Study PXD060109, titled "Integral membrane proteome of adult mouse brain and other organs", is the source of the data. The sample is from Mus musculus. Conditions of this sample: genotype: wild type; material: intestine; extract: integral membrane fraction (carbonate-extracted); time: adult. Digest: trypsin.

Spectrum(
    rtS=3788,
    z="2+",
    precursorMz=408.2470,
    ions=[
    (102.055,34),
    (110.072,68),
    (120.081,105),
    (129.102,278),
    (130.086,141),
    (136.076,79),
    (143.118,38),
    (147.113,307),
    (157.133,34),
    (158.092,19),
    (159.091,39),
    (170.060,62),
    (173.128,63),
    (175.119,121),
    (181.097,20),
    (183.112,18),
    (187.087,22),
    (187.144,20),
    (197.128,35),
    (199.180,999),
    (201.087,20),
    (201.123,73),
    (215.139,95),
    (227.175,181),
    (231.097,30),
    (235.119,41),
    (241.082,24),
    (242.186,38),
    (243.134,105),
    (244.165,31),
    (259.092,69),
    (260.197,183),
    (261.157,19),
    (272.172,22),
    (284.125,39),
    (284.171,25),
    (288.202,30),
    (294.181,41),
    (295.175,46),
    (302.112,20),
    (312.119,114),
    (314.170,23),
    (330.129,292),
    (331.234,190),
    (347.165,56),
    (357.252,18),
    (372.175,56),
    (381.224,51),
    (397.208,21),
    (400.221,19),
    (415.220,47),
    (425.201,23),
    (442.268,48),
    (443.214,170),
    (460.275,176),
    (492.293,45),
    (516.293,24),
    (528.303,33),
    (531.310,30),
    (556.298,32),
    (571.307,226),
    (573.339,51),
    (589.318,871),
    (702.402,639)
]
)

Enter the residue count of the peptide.
It contains 7 residues.

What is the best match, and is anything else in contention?
LLEEALK
Confidence: confident
Alternative assignments: none

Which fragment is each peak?
102.055 (E immonium); 129.102 (y1-H2O); 130.086 (y1-NH3); 147.113 (y1); 199.180 (a2); 201.087 (EA internal); 215.139 (LE-CO internal); 227.175 (b2); 231.097 (EE-CO internal); 241.082 (EE-H2O internal); 242.186 (y2-H2O); 243.134 (LE internal); 259.092 (EE internal); 260.197 (y2); 312.119 (EEA-H2O internal); 314.170 (EAL internal); 330.129 (EEA internal); 331.234 (y3); 372.175 (LEE internal); 442.268 (y4-H2O); 443.214 (LEEA internal); 460.275 (y4); 528.303 (a5); 556.298 (b5); 571.307 (y5-H2O); 589.318 (y5); 702.402 (y6)

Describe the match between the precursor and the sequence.
Taking 408.2473 as the calculated m/z, the error equals -0.7 ppm.

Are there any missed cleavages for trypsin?
None present.